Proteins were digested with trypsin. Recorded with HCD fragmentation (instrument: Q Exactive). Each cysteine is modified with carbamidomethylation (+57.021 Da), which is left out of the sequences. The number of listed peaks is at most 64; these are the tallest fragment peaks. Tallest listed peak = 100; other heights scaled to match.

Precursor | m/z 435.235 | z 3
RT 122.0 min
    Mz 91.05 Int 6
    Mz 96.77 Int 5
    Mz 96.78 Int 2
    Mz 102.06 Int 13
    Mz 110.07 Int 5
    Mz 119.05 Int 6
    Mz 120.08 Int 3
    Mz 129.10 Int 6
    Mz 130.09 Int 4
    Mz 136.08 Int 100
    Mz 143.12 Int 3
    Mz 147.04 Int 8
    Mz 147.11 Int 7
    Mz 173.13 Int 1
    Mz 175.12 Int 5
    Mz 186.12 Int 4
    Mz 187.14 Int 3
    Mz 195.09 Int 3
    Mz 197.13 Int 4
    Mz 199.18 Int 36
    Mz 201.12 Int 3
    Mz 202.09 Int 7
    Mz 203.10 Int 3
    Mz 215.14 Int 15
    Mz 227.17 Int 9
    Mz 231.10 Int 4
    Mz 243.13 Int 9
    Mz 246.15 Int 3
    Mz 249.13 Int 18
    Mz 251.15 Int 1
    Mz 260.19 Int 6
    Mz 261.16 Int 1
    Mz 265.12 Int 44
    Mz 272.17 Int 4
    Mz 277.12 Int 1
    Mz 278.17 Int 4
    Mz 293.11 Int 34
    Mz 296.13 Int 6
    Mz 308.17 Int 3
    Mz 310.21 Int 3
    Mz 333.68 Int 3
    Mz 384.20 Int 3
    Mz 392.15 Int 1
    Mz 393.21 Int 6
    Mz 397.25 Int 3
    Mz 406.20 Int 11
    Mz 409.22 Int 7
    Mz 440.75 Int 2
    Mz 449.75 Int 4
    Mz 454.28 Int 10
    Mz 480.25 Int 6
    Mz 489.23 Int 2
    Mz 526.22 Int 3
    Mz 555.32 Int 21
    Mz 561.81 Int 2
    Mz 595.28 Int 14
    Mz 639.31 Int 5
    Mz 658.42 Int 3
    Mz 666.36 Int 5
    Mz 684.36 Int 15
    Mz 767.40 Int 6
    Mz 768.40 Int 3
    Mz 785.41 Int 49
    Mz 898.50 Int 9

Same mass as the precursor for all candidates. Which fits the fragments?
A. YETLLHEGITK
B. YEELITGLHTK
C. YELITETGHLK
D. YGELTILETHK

Which one? C, YELITETGHLK. In terms of matched b and y ions, the counts are 3 for A, 4 for B, 13 for C and 1 for D.

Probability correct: 99%
Fragment annotation:
  102.06 imm E
  110.07 imm H
  129.10 y1-H2O
  130.09 y1-NH3
  136.08 imm Y
  147.11 y1
  187.14 int. IT-CO
  195.09 int. GH
  197.13 int. IT-H2O
  199.18 int. LI-CO
  203.10 int. TE-CO
  215.14 int. IT
  227.17 int. LI
  231.10 int. TE
  243.13 int. EL
  251.15 int. HL
  260.19 y2
  265.12 a2
  278.17 y5^2+
  293.11 b2
  296.13 int. TGH
  308.17 int. GHL
  333.68 y6-H2O^2+
  384.20 y7-H2O^2+
  393.21 y7^2+
  397.25 y3
  406.20 b3
  409.22 int. TGHL
  440.75 y8-H2O^2+
  449.75 y8^2+
  454.28 y4
  555.32 y5
  561.81 y10-H2O^2+
  666.36 y6-H2O
  684.36 y6
  767.40 y7-H2O
  785.41 y7
  898.50 y8